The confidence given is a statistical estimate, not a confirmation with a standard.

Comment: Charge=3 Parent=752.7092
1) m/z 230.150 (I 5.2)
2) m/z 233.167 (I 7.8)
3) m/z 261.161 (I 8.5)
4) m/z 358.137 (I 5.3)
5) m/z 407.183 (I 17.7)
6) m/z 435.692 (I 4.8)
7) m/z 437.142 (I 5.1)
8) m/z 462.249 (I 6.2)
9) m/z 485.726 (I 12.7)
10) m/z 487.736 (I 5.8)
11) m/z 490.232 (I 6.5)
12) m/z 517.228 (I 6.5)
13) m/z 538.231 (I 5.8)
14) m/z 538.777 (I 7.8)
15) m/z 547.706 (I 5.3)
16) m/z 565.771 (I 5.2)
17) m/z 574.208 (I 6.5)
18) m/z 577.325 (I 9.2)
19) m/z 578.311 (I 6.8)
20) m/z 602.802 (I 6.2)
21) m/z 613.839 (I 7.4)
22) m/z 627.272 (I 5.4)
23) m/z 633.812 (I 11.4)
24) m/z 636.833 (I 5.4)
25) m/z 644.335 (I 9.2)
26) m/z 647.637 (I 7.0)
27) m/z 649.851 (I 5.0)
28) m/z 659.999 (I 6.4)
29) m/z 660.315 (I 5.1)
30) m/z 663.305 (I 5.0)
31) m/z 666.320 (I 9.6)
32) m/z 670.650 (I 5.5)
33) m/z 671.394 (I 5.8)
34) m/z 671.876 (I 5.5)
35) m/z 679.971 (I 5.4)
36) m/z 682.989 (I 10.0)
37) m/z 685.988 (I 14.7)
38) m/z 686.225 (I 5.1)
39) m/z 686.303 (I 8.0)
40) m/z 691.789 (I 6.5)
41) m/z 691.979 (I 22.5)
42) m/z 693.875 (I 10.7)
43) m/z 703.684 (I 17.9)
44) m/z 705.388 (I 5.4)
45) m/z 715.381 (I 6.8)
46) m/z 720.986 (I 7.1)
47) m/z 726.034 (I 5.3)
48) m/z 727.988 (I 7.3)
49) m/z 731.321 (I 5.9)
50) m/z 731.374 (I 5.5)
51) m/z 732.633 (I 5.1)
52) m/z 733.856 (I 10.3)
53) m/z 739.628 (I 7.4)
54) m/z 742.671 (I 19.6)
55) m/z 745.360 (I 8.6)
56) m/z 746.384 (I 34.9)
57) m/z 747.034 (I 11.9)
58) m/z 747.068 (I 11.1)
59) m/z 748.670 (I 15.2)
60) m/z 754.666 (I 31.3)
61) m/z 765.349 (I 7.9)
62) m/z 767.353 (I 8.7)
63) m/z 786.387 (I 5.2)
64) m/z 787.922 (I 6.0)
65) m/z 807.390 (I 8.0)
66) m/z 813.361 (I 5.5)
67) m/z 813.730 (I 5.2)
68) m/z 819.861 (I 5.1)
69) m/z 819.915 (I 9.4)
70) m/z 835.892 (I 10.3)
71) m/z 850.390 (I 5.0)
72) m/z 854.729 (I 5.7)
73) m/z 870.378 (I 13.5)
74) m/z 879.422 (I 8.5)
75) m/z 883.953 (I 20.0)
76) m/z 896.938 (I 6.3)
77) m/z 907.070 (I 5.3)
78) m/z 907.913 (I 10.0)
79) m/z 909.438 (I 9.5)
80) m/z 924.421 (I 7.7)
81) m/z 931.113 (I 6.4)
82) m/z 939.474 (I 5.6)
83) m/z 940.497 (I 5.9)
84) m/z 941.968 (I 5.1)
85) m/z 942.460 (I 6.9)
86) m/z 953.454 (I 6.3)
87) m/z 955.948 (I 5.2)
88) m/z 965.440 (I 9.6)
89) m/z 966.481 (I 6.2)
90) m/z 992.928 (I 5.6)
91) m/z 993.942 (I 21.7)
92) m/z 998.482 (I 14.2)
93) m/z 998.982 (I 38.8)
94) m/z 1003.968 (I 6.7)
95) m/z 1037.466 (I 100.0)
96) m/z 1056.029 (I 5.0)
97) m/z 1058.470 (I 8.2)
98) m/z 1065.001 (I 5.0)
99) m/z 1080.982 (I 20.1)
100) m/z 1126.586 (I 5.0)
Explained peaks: y7 813.361; y7^2 407.183; y8 870.378; y8^2 435.692; y12^2 633.812; y14^2 746.384; y15^2 819.915; y16^2 883.953; y18^2 998.482; y19^3 703.684; b2 261.161; b4 490.232; b6 765.349; b11^2 644.335; b12^2 693.875; y2-CH4SO 230.150; y15-CH4SO^2 787.922; y18-CH4SO^2 966.481; a2 233.167; p-CH4SO^3 731.374; p-NH3^3 747.034
Proposed sequence: FLNDQFPKPLSVGPM(ox)AGFM(ox)K
Match confidence: fairly high, 90%
Modified residues: oxidation on M15 and oxidation on M19
Chemical formula: C104H158N24O28S2
Mass error: -2.7 ppm
Residues whose order the peaks leave open: N3-D4, P7-K8, P9-S11, P14-K20

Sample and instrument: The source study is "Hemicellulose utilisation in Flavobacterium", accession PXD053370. Taxon: Flavobacterium sp. F52. Recorded for this sample: strain: DSM2064 (UW101); material: whole cells; medium: minimal A medium with glucose. The peptides come from proteins digested with trypsin. Instrument used: Orbitrap Fusion.